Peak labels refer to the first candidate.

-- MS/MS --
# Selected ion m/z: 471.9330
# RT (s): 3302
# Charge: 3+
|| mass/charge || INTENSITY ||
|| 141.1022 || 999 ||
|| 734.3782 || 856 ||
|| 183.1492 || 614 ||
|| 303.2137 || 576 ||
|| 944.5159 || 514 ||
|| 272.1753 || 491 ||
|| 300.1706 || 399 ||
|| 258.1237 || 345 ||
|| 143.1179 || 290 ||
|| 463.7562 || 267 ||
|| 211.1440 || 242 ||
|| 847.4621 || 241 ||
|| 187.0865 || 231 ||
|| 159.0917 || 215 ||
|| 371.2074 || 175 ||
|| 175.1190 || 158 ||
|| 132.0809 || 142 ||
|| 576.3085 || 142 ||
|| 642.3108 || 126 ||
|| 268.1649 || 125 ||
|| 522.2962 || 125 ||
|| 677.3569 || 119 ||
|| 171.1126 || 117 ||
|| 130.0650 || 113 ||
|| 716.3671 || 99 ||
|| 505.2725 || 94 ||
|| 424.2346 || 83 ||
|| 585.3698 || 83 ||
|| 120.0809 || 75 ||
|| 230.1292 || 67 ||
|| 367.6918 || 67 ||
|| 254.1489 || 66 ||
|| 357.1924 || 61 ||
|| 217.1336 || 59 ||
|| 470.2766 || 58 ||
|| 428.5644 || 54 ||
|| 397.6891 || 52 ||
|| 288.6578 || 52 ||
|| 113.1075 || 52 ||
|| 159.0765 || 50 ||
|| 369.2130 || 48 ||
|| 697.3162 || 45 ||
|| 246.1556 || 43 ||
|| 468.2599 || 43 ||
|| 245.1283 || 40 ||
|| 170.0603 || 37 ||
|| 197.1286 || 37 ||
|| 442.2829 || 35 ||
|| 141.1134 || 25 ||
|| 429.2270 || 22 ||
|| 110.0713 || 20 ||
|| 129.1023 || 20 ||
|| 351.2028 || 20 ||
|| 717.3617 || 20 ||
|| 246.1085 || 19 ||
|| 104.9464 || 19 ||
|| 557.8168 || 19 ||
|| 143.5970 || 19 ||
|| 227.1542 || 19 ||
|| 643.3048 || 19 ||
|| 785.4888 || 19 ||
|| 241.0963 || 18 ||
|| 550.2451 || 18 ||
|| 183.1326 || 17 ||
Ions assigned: 175.1190 (y1 +R), 303.2137 (y2 +K), 505.2725 (y4 +SD), 576.3085 (y5 +A), 288.6578 (y5^2+), 677.3569 (y6 +T), 734.3782 (y7 +G), 367.6918 (y7^2+), 847.4621 (y8 +I), 424.2346 (y8^2+), 944.5159 (y9 +P), 522.2962 (y10^2+ +V), 557.8168 (y11^2+ +A), 300.1706 (b2 +LW), 371.2074 (b3 +A), 470.2766 (b4 +V), 143.5970 (y2-NH3^2+), 716.3671 (y7-H2O), 463.7562 (y9-H2O^2+), 272.1753 (a2), 442.2829 (a4), 143.1179 (int(AV-CO)), 159.0765 (int(GT)), 171.1126 (int(AV)), 183.1492 (int(PI-CO)), 197.1286 (int(VP)), 211.1440 (int(PI)), 230.1292 (int(WA-CO)), 258.1237 (int(WA)), 268.1649 (int(AVP)), 357.1924 (int(WAV)), 369.2130 (int(PIGT)), 159.0917 (imm(W))
Proposed sequence: LWAVPIGTASDKR, probability 0.99
Calculated mass: 1412.7776 Da | Share of listed intensity explained: 73% | Bond coverage: 10 of 12 | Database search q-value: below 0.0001 | Order taken from the database: L1-W2, S10-D11

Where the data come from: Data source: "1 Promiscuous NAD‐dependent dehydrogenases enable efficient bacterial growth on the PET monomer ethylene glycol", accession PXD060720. Sampled organism(s): Paracoccus denitrificans SD1. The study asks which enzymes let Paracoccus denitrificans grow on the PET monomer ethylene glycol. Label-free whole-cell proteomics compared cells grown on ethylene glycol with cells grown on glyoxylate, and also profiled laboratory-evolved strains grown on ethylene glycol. The proteins underwent trypsin digestion. Measured on Orbitrap Exploris 480 (HCD).